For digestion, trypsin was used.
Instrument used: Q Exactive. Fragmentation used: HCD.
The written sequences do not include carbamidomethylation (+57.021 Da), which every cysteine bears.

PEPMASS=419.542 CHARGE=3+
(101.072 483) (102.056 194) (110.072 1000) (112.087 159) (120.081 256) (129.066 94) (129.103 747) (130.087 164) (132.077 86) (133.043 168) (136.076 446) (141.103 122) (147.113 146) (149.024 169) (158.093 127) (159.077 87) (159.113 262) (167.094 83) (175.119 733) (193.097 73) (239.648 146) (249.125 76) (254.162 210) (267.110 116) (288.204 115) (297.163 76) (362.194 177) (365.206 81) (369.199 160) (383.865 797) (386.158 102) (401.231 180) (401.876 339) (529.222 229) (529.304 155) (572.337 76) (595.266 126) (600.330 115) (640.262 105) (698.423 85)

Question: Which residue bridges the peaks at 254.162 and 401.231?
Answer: The gap comes to 147.069. The residue that fits is phenylalanine (F), residue mass 147.068.

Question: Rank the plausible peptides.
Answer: RPFQAQCGHR
Confidence: 99%

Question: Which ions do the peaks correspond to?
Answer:
mz,ion
110.07,immonium H
175.12,y1
101.07,immonium Q
120.08,immonium F
254.16,b2
401.23,b3
133.04,immonium C(cam)
369.20,y3
112.09,immonium R-NH3
158.09,y1-NH3
600.33,b5
640.26,y5-NH3

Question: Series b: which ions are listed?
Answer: b2, b3 and b5.

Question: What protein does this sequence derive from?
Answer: TNF receptor-associated factor 2 (TRAF2, Q12933, Homo sapiens), residues 43 to 52.

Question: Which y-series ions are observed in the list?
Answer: y1 and y3.